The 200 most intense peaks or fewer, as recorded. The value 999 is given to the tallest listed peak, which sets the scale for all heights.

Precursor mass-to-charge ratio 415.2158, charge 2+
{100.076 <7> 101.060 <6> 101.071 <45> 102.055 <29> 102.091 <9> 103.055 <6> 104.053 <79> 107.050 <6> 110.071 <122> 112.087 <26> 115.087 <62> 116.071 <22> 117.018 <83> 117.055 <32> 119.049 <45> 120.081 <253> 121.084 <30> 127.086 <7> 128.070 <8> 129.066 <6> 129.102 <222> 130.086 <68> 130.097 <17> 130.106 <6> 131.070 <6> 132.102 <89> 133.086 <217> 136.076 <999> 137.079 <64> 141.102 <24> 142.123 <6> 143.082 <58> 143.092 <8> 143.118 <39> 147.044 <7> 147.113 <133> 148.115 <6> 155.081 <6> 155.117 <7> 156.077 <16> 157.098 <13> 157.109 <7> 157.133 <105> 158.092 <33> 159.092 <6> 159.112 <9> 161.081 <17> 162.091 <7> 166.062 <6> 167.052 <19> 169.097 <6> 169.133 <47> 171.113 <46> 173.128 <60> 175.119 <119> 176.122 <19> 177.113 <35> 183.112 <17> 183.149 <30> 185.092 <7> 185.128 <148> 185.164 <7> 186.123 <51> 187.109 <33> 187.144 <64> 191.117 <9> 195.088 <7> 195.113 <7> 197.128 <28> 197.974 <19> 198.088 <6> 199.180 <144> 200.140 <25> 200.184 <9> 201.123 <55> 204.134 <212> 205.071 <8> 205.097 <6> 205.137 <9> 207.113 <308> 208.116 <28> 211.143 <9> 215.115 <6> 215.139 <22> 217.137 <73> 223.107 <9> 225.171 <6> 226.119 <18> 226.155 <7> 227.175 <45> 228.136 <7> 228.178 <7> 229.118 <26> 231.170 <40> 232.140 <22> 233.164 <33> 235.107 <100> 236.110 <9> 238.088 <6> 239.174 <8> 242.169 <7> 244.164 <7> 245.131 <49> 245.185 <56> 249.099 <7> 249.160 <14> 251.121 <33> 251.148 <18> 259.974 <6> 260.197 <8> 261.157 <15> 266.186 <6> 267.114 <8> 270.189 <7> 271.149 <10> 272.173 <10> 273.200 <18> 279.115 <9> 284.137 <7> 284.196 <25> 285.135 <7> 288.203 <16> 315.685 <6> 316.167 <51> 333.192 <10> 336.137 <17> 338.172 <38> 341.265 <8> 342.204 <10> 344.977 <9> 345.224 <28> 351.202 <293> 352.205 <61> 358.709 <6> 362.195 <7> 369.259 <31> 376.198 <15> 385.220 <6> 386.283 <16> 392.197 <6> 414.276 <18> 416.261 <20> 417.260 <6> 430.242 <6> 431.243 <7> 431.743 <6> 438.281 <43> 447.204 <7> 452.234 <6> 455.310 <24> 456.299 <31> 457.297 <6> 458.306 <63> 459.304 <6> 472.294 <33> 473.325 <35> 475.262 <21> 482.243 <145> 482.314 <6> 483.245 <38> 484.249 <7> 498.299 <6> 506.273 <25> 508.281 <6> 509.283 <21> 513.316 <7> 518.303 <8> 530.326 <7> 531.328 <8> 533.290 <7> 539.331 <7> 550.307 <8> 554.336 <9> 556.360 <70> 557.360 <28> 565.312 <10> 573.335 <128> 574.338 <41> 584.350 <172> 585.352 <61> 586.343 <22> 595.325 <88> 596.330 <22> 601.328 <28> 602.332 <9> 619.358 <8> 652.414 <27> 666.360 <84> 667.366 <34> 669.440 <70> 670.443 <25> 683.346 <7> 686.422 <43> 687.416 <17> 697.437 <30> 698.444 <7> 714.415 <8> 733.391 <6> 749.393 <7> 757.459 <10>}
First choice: YAIMFGK
Estimated probability: 0.99
Molecular formula: C40H60N8O9S
Error: -4.0 ppm
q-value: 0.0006
Organism: Drosophila melanogaster
Measured neutral mass: 828.417 Da
Peak assignments:
147.113: y1 +K
204.134: y2 +G
351.202: y3 +F
482.243: y4 +M
595.325: y5 +I
666.360: y6 +A
235.107: b2 +YA
129.102: y1-H2O
130.086: y1-NH3
186.123: y2-H2O
187.109: y2-NH3
333.192: y3-H2O
207.113: a2
157.133: internal AI-CO
185.128: internal AI
205.097: internal FG
217.137: internal IM-CO
245.131: internal IM
251.121: internal MF-CO
279.115: internal MF
316.167: internal AIM
336.137: internal MFG
392.197: internal IMF
104.053: immonium M
120.081: immonium F
136.076: immonium Y
121.084: immonium F 13C
130.106: y1-H2O 13C
137.079: immonium Y 13C
148.115: y1 13C
205.137: y2 13C
208.116: a2 13C
236.110: b2 13C
352.205: y3 13C
483.245: y4 13C
484.249: y4 13C2
596.330: y5 13C
667.366: y6 13C

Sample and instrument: Organism: Drosophila melanogaster. Proteins were proteolysed with trypsin. Instrument and fragmentation method: Q Exactive, HCD.